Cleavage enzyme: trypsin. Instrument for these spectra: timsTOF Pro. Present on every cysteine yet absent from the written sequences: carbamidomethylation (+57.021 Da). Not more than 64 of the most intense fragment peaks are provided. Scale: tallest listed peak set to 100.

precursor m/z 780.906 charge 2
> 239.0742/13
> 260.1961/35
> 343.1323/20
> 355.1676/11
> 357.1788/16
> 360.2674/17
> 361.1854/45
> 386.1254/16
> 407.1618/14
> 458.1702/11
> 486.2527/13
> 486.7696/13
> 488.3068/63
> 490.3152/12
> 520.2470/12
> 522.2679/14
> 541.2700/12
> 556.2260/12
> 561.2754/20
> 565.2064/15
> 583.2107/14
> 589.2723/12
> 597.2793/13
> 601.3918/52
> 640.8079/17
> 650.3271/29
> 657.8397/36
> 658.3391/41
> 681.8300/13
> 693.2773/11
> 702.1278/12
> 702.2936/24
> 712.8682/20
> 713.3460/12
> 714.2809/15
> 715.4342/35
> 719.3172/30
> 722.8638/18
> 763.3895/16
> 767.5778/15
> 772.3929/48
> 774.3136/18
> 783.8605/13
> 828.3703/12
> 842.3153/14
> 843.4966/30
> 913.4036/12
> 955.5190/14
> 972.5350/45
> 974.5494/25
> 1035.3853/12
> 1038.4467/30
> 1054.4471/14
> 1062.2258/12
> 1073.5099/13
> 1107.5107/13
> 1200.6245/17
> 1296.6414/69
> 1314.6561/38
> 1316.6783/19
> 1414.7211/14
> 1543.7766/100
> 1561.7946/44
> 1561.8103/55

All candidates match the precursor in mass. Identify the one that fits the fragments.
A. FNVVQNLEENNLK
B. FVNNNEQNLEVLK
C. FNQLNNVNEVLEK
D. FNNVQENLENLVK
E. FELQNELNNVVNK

Final answer: B, FVNNNEQNLEVLK.

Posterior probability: 99%
Assignments: y_2 = 260.1961, y_4 = 488.3068, y_5 = 601.3918, y_6 = 715.4342, y_7 = 843.4966, y_8 = 972.5350, y_8++ = 486.7696, y_10 = 1200.6245, y_11 = 1314.6561, y_11++ = 657.8397, b_3 = 361.1854, b_5 = 589.2723, b_9 = 1073.5099, b_12 = 1414.7211, y_8-NH3 = 955.5190, y_11-H2O = 1296.6414, b_7-H2O = 828.3703, a_5 = 561.2754, precursor-NH3++ = 772.3929, int NLE = 357.1788, y_11++ M+1 = 658.3391